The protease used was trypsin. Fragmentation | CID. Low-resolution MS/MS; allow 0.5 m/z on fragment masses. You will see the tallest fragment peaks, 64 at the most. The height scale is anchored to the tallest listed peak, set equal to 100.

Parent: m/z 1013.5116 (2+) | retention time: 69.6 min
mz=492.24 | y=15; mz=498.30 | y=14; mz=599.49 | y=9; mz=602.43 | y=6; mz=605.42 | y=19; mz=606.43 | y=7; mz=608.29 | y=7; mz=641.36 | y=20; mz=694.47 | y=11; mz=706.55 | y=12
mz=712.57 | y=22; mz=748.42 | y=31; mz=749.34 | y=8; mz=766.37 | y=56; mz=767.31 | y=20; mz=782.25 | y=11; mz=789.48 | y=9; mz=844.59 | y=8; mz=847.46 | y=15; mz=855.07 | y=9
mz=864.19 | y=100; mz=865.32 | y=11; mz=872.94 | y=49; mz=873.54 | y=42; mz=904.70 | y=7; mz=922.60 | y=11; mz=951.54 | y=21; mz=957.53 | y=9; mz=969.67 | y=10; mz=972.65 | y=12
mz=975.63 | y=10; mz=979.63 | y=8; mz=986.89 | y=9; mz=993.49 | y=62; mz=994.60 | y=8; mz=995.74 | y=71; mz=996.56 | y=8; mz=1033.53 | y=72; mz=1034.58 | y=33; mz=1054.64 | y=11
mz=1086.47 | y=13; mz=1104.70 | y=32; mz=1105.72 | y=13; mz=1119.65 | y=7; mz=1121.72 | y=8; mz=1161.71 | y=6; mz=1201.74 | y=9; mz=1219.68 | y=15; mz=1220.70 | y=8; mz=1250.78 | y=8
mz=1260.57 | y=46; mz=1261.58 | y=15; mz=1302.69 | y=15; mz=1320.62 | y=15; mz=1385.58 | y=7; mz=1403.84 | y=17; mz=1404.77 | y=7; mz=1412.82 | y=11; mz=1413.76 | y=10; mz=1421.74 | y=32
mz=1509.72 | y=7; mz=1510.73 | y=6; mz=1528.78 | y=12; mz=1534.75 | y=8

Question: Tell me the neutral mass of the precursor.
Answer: 2025.009 Da, the result of (m/z minus 1.00728) times 2.

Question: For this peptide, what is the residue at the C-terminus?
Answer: K (lysine).

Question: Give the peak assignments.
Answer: b5 (492.24), b6 (605.42), b6 13C (606.43), y5 (608.29), b7 (706.55), y7 (766.37), y7 13C (767.31), b8-H2O (789.48), y8-H2O (847.46), y17-H2O²⁺ (864.19), y17²⁺ (872.94), b9-H2O (904.70), b9 (922.60), b10-H2O (975.63), b10 (993.49), b10 13C (994.60), y10 (1033.53), y10 13C (1034.58), y11-H2O (1086.47), y11 (1104.70), y11 13C (1105.72), b12 (1161.71), y12 (1219.68), y12 13C (1220.70), b13 (1260.57), b13 13C (1261.58), y13-H2O (1302.69), y13 (1320.62), y14 (1421.74), y15 (1534.75)

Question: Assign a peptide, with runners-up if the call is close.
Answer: [Gln->pyro-Glu]-QAVPLLTTDAPAVGTGM[Oxidation]EQK (confidence 0.99)

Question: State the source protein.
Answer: DNA-directed RNA polymerase subunit beta (rpoB, A0A1M5ZRY5, Butyrivibrio fibrisolvens), residues 676 to 695.

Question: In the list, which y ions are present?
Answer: y5, y7, y10, y11, y12, y13, y14, y15 and y17.